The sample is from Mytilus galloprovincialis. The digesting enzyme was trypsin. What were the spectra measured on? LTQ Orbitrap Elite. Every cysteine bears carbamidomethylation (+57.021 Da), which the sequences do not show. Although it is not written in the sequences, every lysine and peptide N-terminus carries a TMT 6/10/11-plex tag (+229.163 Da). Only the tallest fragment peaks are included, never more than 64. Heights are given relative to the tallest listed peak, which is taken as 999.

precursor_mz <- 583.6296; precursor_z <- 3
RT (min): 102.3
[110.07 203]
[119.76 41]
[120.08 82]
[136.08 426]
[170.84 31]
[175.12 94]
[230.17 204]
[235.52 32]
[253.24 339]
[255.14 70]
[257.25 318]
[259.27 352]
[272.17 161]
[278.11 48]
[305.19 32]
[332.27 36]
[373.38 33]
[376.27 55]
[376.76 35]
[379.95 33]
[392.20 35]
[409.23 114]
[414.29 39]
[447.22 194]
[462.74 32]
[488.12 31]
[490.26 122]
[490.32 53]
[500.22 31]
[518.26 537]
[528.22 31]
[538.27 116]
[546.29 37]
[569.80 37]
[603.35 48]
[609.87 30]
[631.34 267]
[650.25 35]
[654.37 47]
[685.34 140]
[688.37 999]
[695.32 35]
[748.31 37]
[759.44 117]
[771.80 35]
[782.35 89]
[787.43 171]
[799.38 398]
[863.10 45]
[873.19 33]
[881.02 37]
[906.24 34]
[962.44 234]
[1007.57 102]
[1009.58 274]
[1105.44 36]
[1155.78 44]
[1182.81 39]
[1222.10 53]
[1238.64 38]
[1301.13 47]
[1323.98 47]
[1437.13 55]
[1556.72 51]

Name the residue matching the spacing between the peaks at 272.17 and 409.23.
They sit 137.06 apart, and that matches histidine (H) (residue mass 137.06).

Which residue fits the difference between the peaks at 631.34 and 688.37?
A difference of 57.03 is observed; it matches glycine (G), residue mass 57.02.

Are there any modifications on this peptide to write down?
No, there is none to report.

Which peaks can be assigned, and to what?
175.12 → y1 +R
272.17 → y2 +P
409.23 → y3 +H
538.27 → y4 +E
685.34 → y5 +F
799.38 → y6 +N
962.44 → y7 +Y
447.22 → b2 +CG
518.26 → b3 +A
631.34 → b4 +L
688.37 → b5 +G
787.43 → b6 +V
255.14 → y2-NH3
392.20 → y3-NH3
782.35 → y6-NH3
490.26 → a3
603.35 → a4
759.44 → a6
278.11 → int. YN
528.22 → int. NFEH
110.07 → H immonium
120.08 → F immonium
136.08 → Y immonium
230.17 → intact tag

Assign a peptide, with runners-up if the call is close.
1. CGALGVYNFEHPR (prob. 99%)

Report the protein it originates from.
NIMA (Never in mitosis gene a)-related kinase (MGAL_10B032039, A0A8B6FQE0), residues 1249 to 1261 (not unique: other genes encoding it, 1).

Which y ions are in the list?
y1, y2, y3, y4, y5, y6 and y7.

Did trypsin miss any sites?
Missed cleavages: none.

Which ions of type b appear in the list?
b2, b3, b4, b5 and b6.